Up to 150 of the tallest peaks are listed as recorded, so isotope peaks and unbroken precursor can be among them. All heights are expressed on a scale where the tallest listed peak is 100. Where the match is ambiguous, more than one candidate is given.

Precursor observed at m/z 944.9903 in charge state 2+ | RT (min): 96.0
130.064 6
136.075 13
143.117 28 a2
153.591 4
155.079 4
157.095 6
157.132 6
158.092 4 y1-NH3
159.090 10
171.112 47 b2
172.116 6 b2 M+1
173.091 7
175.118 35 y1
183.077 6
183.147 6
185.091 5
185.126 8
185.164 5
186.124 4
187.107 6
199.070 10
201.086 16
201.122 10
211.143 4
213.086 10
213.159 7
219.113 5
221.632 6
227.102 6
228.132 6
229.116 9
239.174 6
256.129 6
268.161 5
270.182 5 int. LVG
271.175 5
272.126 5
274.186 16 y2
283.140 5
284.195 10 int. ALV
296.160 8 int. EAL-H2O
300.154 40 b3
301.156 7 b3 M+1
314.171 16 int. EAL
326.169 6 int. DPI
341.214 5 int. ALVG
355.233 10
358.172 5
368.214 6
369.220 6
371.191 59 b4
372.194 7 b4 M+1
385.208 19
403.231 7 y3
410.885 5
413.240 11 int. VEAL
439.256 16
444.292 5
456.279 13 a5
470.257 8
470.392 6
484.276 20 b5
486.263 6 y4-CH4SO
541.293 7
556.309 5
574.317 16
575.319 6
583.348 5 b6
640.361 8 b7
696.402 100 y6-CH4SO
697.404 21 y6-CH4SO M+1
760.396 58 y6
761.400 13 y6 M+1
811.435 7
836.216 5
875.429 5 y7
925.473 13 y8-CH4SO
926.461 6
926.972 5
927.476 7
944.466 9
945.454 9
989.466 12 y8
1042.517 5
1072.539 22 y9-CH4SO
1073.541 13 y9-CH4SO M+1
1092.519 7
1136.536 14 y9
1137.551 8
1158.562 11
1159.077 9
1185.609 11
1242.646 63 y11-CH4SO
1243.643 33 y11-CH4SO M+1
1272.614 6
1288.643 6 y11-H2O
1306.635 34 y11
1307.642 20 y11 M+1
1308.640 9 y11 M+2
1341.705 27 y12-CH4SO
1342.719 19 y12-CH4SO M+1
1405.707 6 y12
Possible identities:
1) AVEALVGLFNDPIM(+15.99)EVR - 99%
Modified residues: oxidation on M14
Chemical formula: C84H137N21O26S
Monoisotopic mass: 1887.9764 Da
Explained intensity: 66%
Source protein: HEAT repeat domain-containing protein (NITMOv2_4500, A0A0K2GJ22)
Location: 66-82
Protein's organism: Nitrospira moscoviensis
Neutral mass: 1887.966 Da
Order not shown by the fragments: A1-V2, P12-M14

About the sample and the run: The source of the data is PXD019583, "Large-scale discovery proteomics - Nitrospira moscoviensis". Sample species: Nitrospira moscoviensis. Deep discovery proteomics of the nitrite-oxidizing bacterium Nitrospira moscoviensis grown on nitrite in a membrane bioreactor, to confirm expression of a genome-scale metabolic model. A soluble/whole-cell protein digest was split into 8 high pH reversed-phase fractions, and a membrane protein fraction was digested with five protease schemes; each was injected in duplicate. The sample: run type: fraction series; strain: M-1; genome: NZ_CP011801.1; material: cells; medium: NOB mineral salts medium with nitrite; setting: membrane bioreactor, steady state; extract: soluble protein fraction, high pH reversed-phase fractionated; fraction: high pH fraction 6. Enzymatic digestion was performed using trypsin. Spectra were acquired on Q Exactive.